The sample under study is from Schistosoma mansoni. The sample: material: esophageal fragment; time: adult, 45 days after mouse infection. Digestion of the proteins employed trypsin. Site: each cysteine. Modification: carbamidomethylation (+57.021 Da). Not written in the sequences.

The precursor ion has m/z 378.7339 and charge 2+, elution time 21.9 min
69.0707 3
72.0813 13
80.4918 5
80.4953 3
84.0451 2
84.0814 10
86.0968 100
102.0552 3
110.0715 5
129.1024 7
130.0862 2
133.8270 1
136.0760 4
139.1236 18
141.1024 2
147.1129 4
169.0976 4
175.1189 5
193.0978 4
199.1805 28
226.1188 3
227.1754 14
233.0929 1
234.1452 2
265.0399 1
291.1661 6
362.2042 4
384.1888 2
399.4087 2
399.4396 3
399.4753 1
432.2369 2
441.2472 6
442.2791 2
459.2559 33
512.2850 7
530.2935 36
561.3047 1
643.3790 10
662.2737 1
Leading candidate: ILAPAGSK, 99%
PTMs: none
Calculated mass: 755.4541 Da
Share of listed intensity explained: 77%
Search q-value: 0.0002
Residues whose order the peaks leave open: none
Annotated peaks: 84.08 = immonium K-17; 86.10 = immonium L/I; 129.10 = y1-18; 130.09 = y1-17; 141.10 = int AP-28; 147.11 = y1; 169.10 = int AP; 199.18 = a2; 226.12 = int PAG; 227.18 = b2; 234.15 = y2; 291.17 = y3; 362.20 = y4; 441.25 = y5-18; 459.26 = y5; 512.29 = y6-18; 530.29 = y6; 643.38 = y7